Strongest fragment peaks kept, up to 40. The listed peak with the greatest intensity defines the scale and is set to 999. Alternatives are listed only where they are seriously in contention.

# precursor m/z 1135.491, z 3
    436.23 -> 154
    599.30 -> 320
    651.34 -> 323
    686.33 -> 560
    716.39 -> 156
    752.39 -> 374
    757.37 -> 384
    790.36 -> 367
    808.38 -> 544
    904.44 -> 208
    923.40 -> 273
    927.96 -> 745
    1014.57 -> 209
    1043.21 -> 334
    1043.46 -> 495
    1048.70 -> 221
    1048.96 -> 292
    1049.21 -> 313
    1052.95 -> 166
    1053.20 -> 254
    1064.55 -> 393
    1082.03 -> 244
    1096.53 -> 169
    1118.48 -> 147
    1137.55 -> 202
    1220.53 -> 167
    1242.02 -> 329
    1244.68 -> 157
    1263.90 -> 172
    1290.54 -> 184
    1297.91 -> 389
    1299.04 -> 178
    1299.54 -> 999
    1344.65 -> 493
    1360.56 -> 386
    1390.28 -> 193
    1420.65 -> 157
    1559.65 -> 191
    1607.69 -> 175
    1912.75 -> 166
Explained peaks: {"436.23": "y3 +FNR", "599.30": "y4 +Y", "686.33": "y5 +S", "757.37": "y6 +A", "904.44": "y7 +F", "1299.04": "y22++", "808.38": "b7", "923.40": "b8 +D", "1290.54": "y22-NH3++", "790.36": "b7-H2O", "1360.56": "b12-H2O"}
Top hit: VYDETTVDPNDEEVAYDEATDEFASYFNR [0.90]
PTMs: none; Formula: C148H206N34O59; Calculated monoisotopic mass: 3403.4164 Da; Intensity explained: 29%; Source protein: Ribosome production factor 1 (Rpf1, Q7TND5); Position in protein: 110-138; Protein's organism: Mus musculus; Order not shown by the fragments: V1-V7, P9-E22, F27-R29

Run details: Sample from Mus musculus. Conditions of this sample: strain: mouse embryonic stem cells; material: nuclear extract; treatment: DSSO cross-linking; extract: anti-ARID1A immunoprecipitation, high-pH reversed-phase fractionated. Enzyme: trypsin. MS2 spectra: CID, acquired on Orbitrap Fusion Lumos.